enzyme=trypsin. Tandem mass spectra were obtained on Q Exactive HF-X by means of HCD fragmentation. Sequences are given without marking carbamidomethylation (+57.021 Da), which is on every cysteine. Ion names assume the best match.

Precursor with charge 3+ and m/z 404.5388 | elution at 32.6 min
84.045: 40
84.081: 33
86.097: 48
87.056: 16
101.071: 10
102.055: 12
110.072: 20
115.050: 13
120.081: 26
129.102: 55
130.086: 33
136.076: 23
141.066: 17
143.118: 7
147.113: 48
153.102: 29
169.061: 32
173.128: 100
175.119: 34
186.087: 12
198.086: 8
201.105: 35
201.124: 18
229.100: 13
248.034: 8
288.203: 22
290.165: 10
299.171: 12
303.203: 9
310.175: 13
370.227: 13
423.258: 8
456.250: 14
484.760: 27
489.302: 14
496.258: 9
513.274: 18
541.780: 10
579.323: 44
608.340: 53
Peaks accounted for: Imm-E-H2O 84.045 | Imm-K-NH3 84.081 | Imm-L/I 86.097 | a1+ 102.055 | Imm-H 110.072 | y1-H2O+ 129.102 | y1-NH3+ 130.086 | y1+ 147.113 | b2-H2O+ 169.061 | y3+ 303.203 | y7++ 370.227 | y9++ 456.250 | y10++ 484.760 | y5+ 489.302 | y11++ 513.274 | y12++ 541.780
Sequences that fit:
1. EGGGGDHISVGVK, low, 50%
2. EGGGGDHLSVGVK, low, 50%